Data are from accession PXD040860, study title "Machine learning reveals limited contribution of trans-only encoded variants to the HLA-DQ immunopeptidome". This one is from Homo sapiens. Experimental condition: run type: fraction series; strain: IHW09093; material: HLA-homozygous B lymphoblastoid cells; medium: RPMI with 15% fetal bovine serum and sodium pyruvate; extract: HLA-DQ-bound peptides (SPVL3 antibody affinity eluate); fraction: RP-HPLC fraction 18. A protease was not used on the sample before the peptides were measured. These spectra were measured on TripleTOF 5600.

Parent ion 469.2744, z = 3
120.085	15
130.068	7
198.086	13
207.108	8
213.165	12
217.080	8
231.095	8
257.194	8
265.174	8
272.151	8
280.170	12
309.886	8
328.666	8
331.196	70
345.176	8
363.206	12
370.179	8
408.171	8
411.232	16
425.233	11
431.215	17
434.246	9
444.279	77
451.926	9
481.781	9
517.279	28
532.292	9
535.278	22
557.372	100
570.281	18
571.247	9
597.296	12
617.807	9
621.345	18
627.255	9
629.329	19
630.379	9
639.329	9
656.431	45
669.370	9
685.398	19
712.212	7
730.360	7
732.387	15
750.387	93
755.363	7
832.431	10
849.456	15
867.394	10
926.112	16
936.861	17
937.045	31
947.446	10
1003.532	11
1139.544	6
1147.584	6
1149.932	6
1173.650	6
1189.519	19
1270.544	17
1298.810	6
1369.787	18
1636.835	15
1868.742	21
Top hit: KYAATSQVLLPSK 99%
Modified residues: none
Chemical formula: C64H108N16O19
Monoisotopic mass: 1404.7977 Da
Explained intensity: 48%
Bonds covered: 6 of 12
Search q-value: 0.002
Order taken from the database: K1-A3, T5-Q7, P11-K13
Fragment assignments: 213.165 [int VL], 331.196 [y3], 363.206 [b3], 425.233 [b8 2+], 434.246 [b4], 444.279 [y4], 481.781 [b9 2+], 517.279 [b5-H2O], 557.372 [y5], 621.345 [b12-H2O 2+], 656.431 [y6], 732.387 [b7-H2O], 750.387 [b7], 832.431 [b8-NH3], 849.456 [b8]